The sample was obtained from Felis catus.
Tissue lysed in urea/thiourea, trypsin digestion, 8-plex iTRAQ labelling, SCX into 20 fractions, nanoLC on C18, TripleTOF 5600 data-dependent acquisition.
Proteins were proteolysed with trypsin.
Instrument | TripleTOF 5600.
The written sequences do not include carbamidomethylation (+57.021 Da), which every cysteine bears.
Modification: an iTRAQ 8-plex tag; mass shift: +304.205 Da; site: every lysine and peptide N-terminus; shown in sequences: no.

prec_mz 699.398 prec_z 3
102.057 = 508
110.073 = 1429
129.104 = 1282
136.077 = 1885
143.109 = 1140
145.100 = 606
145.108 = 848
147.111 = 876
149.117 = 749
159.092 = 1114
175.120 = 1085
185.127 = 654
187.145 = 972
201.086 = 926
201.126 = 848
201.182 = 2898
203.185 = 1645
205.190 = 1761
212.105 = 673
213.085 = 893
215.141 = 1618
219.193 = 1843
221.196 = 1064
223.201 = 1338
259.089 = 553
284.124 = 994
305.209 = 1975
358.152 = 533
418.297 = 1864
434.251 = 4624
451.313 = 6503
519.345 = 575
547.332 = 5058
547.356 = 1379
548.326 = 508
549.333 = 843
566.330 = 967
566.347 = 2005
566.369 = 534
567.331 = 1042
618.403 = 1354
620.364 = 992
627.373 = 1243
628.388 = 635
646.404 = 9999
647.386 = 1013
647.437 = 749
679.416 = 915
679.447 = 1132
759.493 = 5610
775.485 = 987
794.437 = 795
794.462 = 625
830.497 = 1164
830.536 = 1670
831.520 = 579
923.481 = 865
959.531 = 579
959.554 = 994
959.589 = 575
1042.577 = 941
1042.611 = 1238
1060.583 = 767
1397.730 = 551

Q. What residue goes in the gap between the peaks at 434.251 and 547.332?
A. That is a gap of 113.081, so it matches leucine or isoleucine (L/I) (residue mass 113.084).

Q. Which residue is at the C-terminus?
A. K (lysine).

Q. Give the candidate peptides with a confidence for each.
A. EIVIAETLEDLDK
Est. probability: 0.99

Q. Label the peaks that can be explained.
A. y1 = 451.31, y2 = 566.35, y3 = 679.42, y4 = 794.46, y5 = 923.48, b1 = 434.25, b2 = 547.33, b3 = 646.40, b4 = 759.49, b5 = 830.54, b6 = 959.55, y2-H2O = 548.33, b3-H2O = 628.39, b7-H2O = 1042.61, a2 = 519.35, a3 = 618.40, int. IA = 185.13, int. AE = 201.09, whole tag = 305.21